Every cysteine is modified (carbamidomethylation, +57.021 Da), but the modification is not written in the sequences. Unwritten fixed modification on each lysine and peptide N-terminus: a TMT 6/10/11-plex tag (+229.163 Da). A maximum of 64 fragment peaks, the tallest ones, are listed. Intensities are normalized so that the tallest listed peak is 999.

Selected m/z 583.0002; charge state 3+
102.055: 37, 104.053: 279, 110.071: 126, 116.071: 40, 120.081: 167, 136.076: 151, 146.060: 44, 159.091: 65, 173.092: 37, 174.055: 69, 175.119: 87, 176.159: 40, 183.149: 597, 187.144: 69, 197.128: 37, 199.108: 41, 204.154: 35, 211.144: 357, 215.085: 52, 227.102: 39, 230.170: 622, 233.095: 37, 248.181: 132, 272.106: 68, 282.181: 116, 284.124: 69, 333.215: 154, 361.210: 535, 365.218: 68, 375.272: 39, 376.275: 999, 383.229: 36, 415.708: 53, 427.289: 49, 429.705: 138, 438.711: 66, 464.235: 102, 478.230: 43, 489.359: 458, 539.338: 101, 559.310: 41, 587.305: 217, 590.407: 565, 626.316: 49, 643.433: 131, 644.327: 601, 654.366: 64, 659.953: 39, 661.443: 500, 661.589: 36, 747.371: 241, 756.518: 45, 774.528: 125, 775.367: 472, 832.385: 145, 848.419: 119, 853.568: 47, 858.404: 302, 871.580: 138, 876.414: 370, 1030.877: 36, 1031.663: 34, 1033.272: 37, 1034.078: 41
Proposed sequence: MPEGMTPLATLK (very strong, 99%)
Calculated monoisotopic mass: 1745.9825 Da | Intensity explained: 80% | Bond coverage: 10 of 11 | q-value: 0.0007 | Residues the ladder does not order: P2-E3
Fragment annotation: y(1) 376.275, y(2) 489.359, y(3) 590.407, y(4) 661.443, y(5) 774.528, y(6) 871.580, b(1) 361.210, b(3) 587.305, b(4) 644.327, b(5) 775.367, b(6) 876.414, y(4)-H2O 643.433, y(5)-H2O 756.518, y(6)-H2O 853.568, y(6)-H2O(2+) 427.289, b(4)-H2O 626.316, b(6)-H2O 858.404, a(1) 333.215, a(3) 559.310, a(5) 747.371, a(6) 848.419, internal AT 173.092, internal PL-CO 183.149, internal TP 199.108, internal PL 211.144, internal MT-H2O 215.085, internal PE 227.102, internal MT 233.095, internal PLA 282.181, internal PEG 284.124, internal TPLA 383.229, imm(E) 102.055, imm(M) 104.053, intact tag 230.170

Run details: Biological source: Mus musculus. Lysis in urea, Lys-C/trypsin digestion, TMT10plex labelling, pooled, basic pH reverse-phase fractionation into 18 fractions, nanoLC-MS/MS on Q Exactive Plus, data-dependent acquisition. Sample conditions: material: primary lung fibroblasts; tmt channels: control, hypoosmotic, hyperosmotic, low temperature, high temperature (duplicates) mixed in one run. Proteolytic enzyme: trypsin. Fragmentation: HCD.